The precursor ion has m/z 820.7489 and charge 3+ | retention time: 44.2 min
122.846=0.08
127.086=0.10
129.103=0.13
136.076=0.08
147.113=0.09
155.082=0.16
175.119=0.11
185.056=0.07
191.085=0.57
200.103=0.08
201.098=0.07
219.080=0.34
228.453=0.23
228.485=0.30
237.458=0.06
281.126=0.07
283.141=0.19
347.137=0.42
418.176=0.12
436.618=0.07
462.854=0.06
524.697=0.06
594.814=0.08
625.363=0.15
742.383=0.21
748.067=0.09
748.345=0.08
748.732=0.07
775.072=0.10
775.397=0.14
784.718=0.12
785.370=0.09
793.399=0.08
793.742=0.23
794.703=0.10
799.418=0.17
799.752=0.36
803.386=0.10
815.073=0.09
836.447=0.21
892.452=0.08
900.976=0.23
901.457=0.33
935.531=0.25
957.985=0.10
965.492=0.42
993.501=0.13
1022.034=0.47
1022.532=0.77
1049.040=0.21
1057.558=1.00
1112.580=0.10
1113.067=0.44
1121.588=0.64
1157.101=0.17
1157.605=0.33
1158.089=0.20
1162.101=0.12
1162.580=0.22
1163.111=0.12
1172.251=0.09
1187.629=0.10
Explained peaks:
y1 +K 147.113
y7 935.531
y9 +HD 1187.629
y13 2+ 836.447
y14 2+ +E 900.976
y15 2+ +E 965.492
y16 2+ +L 1022.034
y17 2+ +A 1057.558
y18 2+ +Q 1121.588
y19 2+ +A 1157.101
b2 +M[+15.9949]A 219.080
b3 +Q 347.137
b4 +A 418.176
y1-H2O 129.103
y14-NH3 2+ 892.452
y17-NH3 2+ 1049.040
y18-H2O 2+ 1112.580
y18-NH3 2+ 1113.067
b2-CH4SO 155.082
b3-CH4SO 283.141
a2 191.085
prec-CH4SO 3+ 799.418
prec-NH3 3+ 815.073
int. AQ 200.103
imm Y 136.076
prec-CH4SO 3+ isotope 799.752
y16 2+ isotope 1022.532
y19 2+ isotope 1157.605
Likeliest peptide: M[+15.9949]AQALEELRSQHDEQVRLYK
P(correct): 99%
PTMs: oxidation on M1
Calculated mass: 2459.2227 Da
Bonds covered: 10 of 19
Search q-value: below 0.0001
Protein match: Lamin-B2 (LMNB2, Q03252)
Protein positions: 256-275
Taxon: Homo sapiens
Measured neutral mass: 2459.225 Da
Residues whose order the peaks leave open: L8-Q11, H12-D13, E14-Y19

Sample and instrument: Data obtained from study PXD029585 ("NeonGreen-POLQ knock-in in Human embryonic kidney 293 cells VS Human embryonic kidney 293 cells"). The sample was sourced from Homo sapiens. The sample: strain: HEK-293T; material: nuclear extract; extract: mNeonGreen-Trap immunoprecipitation. The digesting enzyme was trypsin. Mass spectrometer: Orbitrap Exploris 480. Fragmentation method: HCD.